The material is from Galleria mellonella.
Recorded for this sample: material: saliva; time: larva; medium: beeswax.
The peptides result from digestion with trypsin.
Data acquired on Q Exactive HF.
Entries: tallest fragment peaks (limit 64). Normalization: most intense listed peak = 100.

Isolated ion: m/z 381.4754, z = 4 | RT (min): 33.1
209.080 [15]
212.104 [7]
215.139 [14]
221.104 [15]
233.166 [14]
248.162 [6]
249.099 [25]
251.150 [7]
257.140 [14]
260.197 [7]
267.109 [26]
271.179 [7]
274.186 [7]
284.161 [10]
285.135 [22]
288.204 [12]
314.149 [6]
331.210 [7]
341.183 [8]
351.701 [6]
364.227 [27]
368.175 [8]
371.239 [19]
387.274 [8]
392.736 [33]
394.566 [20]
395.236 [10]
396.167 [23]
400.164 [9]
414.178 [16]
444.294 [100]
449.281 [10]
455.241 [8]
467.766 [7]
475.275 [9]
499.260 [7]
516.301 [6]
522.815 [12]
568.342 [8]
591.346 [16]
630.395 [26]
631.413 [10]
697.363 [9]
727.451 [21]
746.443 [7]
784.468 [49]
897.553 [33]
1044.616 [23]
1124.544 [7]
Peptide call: VIEHFLGPK(+58.01)GVLR
P(correct): 0.75
Other contenders: none found
Precursor neutral mass: 1521.872 Da
Peak annotations: 249.099 internal EH-H2O, 257.140 internal HF-CO, 267.109 internal EH, 271.179 y2-NH3, 284.161 internal PK(+58.01), 285.135 internal HF, 288.204 y2, 341.183 internal GPK(+58.01), 364.227 y6 2+, 387.274 y3, 392.736 y7 2+, 394.566 y10 3+, 396.167 internal EHF-H2O, 414.178 internal EHF, 444.294 y4, 449.281 y8 2+, 455.241 internal HFLG, 475.275 y12 3+, 522.815 y9 2+, 591.346 y10 2+, 630.395 y5, 727.451 y6, 784.468 y7, 897.553 y8, 1044.616 y9